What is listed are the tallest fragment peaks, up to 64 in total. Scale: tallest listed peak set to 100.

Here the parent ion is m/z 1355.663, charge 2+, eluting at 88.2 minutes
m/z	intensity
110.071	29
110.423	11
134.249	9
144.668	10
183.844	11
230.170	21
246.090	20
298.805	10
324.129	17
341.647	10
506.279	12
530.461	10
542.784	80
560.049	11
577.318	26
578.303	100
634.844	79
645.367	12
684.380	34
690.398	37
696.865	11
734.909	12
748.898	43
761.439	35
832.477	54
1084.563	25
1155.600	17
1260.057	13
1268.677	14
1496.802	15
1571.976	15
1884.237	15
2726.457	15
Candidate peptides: {"(tmt)-FEALAAHDALVELSGAMNTTAC(mmts)SL": "strong, 90%"}
PTMs: a TMT 6/10/11-plex tag on the N-terminus and methylthio (MMTS) blocking on C22 | Explained intensity: 41% | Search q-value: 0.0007 | Precursor neutral mass: 2709.311 Da | Cleavage: one end was not made by the enzyme
Ions assigned:
110.071,imm. H
230.170,intact tag
324.129,int AHD
506.279,b2
577.318,b3
690.398,b4
748.898,b12^2+
761.439,b5
832.477,b6
1084.563,b8
1155.600,b9
1268.677,b10
1496.802,b12

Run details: The analysed material came from Oryctolagus cuniculus. Experimental condition: strain: New Zealand White; material: left ventricular myocardium; tmt channels: daunorubicin-treated and saline control, 3 animals each. For digestion, trypsin was used. MS instrument: Q Exactive | fragmentation: HCD.